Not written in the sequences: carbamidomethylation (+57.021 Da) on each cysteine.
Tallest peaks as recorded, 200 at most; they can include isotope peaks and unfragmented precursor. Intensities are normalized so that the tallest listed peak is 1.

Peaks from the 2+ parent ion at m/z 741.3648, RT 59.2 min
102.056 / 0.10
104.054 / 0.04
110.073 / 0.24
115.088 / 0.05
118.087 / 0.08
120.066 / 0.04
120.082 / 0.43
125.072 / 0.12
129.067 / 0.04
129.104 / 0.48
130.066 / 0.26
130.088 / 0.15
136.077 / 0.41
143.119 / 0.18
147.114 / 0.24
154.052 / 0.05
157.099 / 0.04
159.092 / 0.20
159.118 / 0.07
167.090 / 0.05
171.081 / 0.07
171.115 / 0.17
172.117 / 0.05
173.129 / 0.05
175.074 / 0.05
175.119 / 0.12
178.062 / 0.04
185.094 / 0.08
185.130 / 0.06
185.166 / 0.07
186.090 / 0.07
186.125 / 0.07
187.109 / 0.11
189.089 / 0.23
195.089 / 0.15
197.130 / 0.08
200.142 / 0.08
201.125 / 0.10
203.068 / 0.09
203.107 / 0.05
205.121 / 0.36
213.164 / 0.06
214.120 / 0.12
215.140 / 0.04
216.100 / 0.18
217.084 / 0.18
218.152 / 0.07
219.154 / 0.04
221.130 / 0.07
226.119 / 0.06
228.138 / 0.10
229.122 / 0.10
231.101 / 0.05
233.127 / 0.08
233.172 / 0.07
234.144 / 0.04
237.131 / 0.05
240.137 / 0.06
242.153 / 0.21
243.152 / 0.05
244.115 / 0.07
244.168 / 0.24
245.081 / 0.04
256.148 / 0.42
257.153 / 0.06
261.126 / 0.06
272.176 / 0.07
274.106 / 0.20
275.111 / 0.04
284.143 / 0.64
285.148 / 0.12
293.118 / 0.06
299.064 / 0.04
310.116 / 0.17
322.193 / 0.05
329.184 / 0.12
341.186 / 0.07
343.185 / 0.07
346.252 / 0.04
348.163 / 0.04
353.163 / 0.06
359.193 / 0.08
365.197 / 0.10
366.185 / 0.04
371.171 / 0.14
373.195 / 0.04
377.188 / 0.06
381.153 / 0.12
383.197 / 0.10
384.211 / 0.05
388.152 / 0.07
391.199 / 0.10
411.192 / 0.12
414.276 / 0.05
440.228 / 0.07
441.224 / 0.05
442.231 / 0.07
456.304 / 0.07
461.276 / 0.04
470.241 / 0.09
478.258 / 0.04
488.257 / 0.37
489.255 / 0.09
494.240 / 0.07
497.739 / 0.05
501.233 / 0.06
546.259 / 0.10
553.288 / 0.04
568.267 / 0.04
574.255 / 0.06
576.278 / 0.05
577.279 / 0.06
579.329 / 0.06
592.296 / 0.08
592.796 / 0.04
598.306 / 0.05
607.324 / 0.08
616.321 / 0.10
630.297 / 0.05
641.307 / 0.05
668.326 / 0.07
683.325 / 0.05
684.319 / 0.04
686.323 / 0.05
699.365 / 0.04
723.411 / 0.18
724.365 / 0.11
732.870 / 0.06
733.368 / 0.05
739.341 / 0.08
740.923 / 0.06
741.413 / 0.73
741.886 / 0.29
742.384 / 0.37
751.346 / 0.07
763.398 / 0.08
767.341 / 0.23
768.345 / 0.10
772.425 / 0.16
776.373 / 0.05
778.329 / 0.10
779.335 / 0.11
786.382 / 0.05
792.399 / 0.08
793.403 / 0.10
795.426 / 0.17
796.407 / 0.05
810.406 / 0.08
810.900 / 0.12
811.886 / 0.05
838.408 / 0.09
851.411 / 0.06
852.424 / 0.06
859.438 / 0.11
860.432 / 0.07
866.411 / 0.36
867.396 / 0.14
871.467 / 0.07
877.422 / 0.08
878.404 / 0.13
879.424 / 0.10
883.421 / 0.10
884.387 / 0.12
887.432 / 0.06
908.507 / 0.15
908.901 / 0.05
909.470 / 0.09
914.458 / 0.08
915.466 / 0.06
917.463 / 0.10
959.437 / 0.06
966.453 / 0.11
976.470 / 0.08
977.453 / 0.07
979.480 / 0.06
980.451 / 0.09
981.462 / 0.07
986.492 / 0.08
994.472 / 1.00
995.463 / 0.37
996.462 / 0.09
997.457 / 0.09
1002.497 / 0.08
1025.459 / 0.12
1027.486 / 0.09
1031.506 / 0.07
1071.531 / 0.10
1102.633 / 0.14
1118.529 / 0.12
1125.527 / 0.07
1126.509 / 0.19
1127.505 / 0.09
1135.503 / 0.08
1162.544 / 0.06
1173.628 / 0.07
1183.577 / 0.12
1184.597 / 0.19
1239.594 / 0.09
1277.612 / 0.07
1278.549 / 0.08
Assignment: DSGQLEHVQPWSV (almost certain)
Modifications: none
Molecular formula: C65H96N18O22
Calculated mass: 1480.6947 Da
Matched intensity: 20%
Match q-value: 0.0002
Protein: ATP-dependent 6-phosphofructokinase, platelet type (PFKP, Q01813)
Protein's organism: Homo sapiens
Observed mass: 1480.715 Da
Peptide ends: one end was not made by the enzyme
Interpreted peaks:
ion	m/z
y1	118.087
y2	205.121
y3	391.199
y4	488.257
y5	616.321
b2	203.068
b4	388.152
b5	501.233
b7	767.341
b8	866.411
b9	994.472
b9²⁺	497.739
b10²⁺	546.259
b11	1277.612
y2-H2O	187.109
y3-H2O	373.195
y4-H2O	470.241
y5-H2O	598.306
b9-H2O	976.470
b9-NH3	977.453
b11-H2O²⁺	630.297
a2	175.074
a7	739.341
internal HVQ	365.197
internal EHVQ	494.240
Imm-E	102.056
Imm-H	110.073
Imm-W	159.092
b7 iso1	768.345

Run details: Sample: Homo sapiens. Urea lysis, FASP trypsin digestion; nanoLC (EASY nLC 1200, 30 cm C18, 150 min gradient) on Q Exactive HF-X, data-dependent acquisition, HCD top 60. Sample conditions: strain: HK-2; material: cells. The digest was prepared with trypsin. For these spectra the fragmentation method was HCD.